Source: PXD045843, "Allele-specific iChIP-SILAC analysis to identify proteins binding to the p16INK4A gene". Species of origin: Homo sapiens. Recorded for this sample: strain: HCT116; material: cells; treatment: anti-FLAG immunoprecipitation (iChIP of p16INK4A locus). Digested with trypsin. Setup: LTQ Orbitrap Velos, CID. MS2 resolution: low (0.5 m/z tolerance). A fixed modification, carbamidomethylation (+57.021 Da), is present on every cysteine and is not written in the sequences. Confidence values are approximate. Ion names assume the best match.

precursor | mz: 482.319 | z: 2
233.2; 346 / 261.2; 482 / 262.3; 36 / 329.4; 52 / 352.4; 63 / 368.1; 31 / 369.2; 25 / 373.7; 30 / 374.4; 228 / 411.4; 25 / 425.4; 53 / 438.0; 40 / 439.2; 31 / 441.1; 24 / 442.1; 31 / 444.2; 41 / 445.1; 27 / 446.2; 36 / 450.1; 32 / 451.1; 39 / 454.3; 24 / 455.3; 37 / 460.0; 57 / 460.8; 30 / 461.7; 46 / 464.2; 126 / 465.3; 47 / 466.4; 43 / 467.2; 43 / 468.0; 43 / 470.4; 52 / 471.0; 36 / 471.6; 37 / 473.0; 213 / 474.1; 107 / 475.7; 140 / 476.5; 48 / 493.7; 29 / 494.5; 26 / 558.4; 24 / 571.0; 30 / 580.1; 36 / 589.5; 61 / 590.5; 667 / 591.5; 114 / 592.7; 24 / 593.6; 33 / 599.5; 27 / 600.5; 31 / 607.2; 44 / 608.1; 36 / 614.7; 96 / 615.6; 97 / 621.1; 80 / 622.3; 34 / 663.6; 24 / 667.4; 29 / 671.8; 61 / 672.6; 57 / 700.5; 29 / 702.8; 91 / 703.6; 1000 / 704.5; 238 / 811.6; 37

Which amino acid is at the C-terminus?
It is lysine (K).

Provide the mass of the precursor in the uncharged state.
Multiplying (m/z − 1.00728) by 2 gives a neutral mass of 962.623 Da.

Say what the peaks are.
ion	m/z
y6	703.6
y5	590.5
b2	261.2
a2	233.2
y6 13C	704.5
b3	374.4
y5 13C	591.5
b7	811.6
b5	599.5

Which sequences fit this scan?
FIIPQIVK(+6.02) (95%)

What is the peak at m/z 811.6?
The peak at m/z 811.6 is the ion b7, which here means the first 7 residues (FIIPQIV), charge 1+.

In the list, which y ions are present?
y5 and y6.

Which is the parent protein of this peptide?
L-lactate dehydrogenase B chain (LDHB, P07195), residues 120 to 127.

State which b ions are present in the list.
b2, b3, b5 and b7.